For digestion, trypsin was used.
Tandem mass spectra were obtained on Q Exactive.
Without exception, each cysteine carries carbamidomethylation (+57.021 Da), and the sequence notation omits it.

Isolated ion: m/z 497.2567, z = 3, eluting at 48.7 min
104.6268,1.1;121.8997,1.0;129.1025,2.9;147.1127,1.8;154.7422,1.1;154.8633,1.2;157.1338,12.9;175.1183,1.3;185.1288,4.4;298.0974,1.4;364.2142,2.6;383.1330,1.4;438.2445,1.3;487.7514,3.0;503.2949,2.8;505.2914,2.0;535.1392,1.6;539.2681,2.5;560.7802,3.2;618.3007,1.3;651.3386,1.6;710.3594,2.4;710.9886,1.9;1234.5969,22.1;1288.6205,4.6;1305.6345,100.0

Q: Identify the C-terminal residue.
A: Arginine (R).

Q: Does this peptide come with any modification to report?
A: Modifications to report: none.

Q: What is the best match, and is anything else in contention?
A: ALANNMTRDTLNR
P(correct): 0.99

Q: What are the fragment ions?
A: 157.13 (a2), 175.12 (y1), 185.13 (b2), 503.29 (y4), 560.78 (y9++), 1234.60 (y10), 1305.63 (y11)

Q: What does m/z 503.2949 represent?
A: Ion y4 is the peak at m/z 503.2949: the last 4 residues (TLNR), charge 1+.

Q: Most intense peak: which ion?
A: m/z 1305.6345: y11, the last 11 residues (ANNMTRDTLNR), charge 1+.